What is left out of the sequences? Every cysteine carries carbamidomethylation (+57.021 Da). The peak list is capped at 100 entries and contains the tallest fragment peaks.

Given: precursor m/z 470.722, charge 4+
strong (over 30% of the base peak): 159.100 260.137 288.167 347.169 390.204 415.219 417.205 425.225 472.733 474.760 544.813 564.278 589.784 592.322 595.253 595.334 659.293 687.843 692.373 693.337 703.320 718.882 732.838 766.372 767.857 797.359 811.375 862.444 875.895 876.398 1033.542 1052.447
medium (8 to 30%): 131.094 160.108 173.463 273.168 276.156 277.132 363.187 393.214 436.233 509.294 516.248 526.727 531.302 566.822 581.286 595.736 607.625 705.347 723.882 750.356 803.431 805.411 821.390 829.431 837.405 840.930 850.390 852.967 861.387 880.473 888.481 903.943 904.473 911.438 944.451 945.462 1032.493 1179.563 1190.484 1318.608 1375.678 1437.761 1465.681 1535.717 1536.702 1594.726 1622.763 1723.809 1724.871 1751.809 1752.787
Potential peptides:
- AAQEFKHDSFVPCSEK (99%)
Mods: only the fixed ones
Formula: C82H122N22O27S
Explained intensity: 56%
Precursor neutral mass: 1878.859 Da
Explained peaks: z1 at 131.094, c2-H at 159.100, c2 at 160.108, z2 at 260.137, y2 at 276.156, c3 at 288.167, z3 at 347.169, y3 at 363.187, c7(2+) at 415.219, c4 at 417.205, c8(2+) at 472.733, c9(2+) at 516.248, z9(2+) at 526.727, c5 at 564.278, c10(2+) at 589.784, z10(2+) at 595.253, c12(2+) at 687.843, c6 at 692.373, z6 at 703.320, z12(2+) at 732.838, c13(2+) at 767.857, z13(2+) at 797.359, c14(2+) at 811.375, c7 at 829.431, z7 at 850.390, z14(2+) at 861.387, c15(2+) at 875.895, c15(2+) M+1 at 876.398, c8 at 944.451, c8 M+1 at 945.462, z9 at 1052.447, z11+H at 1318.608, z12+H at 1465.681, z13+H at 1594.726

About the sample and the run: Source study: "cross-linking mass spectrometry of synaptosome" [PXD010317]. Sample: Mus musculus. Sample details: run type: fraction series; strain: C57BL/6; material: hippocampus; extract: synaptosome fraction; treatment: DSSO cross-linking; fraction: SCX fraction 19. The proteins were cleaved with trypsin. Fragmentation by ETD; spectra measured on LTQ Orbitrap Elite.